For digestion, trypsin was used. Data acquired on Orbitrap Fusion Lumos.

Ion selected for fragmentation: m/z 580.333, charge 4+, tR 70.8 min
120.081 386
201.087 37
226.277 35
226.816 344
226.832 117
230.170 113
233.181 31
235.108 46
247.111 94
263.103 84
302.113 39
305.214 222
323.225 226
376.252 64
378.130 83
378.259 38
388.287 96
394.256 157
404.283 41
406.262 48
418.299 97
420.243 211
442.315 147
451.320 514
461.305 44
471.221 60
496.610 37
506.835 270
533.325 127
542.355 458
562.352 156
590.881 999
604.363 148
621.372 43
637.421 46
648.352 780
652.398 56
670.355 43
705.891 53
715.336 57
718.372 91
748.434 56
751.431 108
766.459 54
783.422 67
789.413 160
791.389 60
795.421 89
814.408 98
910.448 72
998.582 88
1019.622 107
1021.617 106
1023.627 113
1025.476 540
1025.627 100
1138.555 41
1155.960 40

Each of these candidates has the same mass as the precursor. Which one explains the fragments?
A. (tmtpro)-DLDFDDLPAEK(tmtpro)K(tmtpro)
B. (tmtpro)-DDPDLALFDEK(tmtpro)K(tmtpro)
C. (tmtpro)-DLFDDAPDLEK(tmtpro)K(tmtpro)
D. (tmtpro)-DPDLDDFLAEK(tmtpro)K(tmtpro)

Option A: (tmtpro)-DLDFDDLPAEK(tmtpro)K(tmtpro). The b and y ions that match come to 13 for A, 4 for B, 7 for C and 5 for D.

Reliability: 99%
Identified fragments: y1 +K(tmtpro) at 451.320, y2^2 +K(tmtpro) at 442.315, y3^2 +E at 506.835, y4^2 +A at 542.355, y5^2 +P at 590.881, y5^3 at 394.256, b1 +(tmtpro)-D at 420.243, b2 +L at 533.325, b3 +D at 648.352, b4 +F at 795.421, b5 +D at 910.448, b6 +D at 1025.476, b7 +L at 1138.555, internal AE at 201.087, internal DF-CO at 235.108, internal DF at 263.103, internal DFD at 378.130, internal EK(tmtpro) at 562.352, imm(F) at 120.081, tag ion at 305.214